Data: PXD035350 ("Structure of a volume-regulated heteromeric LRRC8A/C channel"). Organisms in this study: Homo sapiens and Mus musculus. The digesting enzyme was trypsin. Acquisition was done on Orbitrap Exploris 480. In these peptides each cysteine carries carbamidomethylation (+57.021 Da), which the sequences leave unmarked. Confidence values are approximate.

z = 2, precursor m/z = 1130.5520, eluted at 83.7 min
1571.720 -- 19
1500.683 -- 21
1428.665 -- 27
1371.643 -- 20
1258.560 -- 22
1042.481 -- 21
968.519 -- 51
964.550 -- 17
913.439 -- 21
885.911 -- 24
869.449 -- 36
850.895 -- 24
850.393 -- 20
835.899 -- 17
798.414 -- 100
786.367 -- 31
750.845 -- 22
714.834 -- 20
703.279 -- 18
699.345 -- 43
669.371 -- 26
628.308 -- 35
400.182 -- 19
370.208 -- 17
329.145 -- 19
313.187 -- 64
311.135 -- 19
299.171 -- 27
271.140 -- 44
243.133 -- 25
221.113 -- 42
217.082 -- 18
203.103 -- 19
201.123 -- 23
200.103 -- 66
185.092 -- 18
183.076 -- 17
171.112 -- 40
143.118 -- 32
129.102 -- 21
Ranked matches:
  VAPSKWEAVDESELEAQAVTT	very likely
PTMs: none; Chemical formula: C98H154N24O37; Mass error: -0.5 ppm; Intensity explained: 60%; Cleavages seen: 8 of 20; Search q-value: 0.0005; Termini: one end was not made by the enzyme; Order not shown by the fragments: V1-A2, P3-W6, D10-E13, L14-E15, A16-V19
Peak identities:
* 143.118 = a2
* 171.112 = b2
* 203.103 = y2-H2O
* 221.113 = y2
* 271.140 = internal AQA
* 299.171 = internal QAV
* 311.135 = internal EAQ-H2O
* 313.187 = internal PSK
* 329.145 = internal EAQ
* 370.208 = internal AQAV
* 400.182 = internal EAQA
* 628.308 = internal PSKWE
* 669.371 = b6
* 699.345 = internal PSKWEA
* 714.834 = b13++
* 798.414 = b7
* 835.899 = b15++
* 869.449 = b8
* 968.519 = b9
* 1428.665 = b13